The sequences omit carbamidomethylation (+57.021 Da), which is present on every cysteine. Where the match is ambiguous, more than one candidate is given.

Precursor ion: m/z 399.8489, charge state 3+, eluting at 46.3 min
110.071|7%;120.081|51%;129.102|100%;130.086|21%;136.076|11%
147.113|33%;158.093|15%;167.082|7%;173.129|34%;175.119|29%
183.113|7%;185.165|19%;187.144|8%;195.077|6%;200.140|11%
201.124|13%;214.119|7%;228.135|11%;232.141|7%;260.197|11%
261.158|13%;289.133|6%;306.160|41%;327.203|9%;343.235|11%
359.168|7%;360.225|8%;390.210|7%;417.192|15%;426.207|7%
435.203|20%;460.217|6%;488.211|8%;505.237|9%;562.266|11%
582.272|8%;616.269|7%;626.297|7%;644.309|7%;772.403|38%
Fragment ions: 175.119 is y1+ | 306.160 is y2+ | 435.203 is y3+ | 582.272 is y4+ | 359.168 is b3+ | 488.211 is b4+ | 616.269 is b5+ | 158.093 is y1-NH3+ | 289.133 is y2-NH3+ | 417.192 is y3-H2O+ | 460.217 is a4+ | 120.081 is immonium F
Peptide: DSREQFEMR (secure)
Modifications: none | Molecular formula: C48H76N16O18S | Calculated mass: 1196.5244 Da | Precursor mass error: +0.4 ppm | Share of listed intensity explained: 33% | Cleavages seen: 6 of 8 | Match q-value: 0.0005 | From protein: Small ribosomal subunit protein uS10 (rpsJ, Q8RIF4) | Position in protein: 60-68 | Protein's organism: Fusobacterium nucleatum | Neutral mass: 1196.525 Da

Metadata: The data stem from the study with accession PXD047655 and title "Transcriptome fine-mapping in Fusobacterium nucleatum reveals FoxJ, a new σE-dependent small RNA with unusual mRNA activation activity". The sample originates from Fusobacterium nucleatum subsp. nucleatum ATCC 23726. Sample conditions: strain: ATCC 23726; material: cells; genome: NZ_CP028109.1. Protease: trypsin. The spectra come from Orbitrap Fusion, and fragmentation was by HCD.